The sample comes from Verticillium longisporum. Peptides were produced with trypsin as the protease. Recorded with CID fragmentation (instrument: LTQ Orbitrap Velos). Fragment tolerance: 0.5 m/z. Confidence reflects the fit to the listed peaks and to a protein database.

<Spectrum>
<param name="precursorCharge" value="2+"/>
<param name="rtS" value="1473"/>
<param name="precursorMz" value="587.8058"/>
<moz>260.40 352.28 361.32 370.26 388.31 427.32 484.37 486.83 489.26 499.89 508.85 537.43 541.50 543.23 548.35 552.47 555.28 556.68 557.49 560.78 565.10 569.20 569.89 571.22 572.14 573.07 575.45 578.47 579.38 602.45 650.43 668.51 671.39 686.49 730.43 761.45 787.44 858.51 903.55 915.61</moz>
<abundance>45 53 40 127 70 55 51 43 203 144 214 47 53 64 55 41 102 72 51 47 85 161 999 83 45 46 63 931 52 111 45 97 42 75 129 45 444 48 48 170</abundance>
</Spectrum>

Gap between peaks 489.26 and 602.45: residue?
The gap comes to 113.19. The residue that fits is leucine or isoleucine (L/I), residue mass 113.08.

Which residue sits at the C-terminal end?
Lysine, i.e. K.

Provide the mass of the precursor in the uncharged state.
The calculation (m/z − 1.00728) × 2 returns 1173.597 Da.

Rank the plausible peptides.
  GTTGAGGAIGGDLK | 0.99

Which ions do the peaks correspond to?
b5-H2O+ 370.26, b5+ 388.31, b6-H2O+ 427.32, b7-H2O+ 484.37, y5+ 489.26, y12-H2O++ 499.89, y12++ 508.85, b8-H2O+ 555.28, p-H2O++ 578.47, y6+ 602.45, b9-H2O+ 668.51, b9+ 686.49, y8+ 730.43, y9+ 787.44, y10+ 858.51, y11+ or b12+ 915.61

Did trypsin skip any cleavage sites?
None.

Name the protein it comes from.
Uncharacterized protein (BN1723_013312, A0A0G4LRA8), residues 364 to 377; the same sequence is also encoded elsewhere (other genes: 3).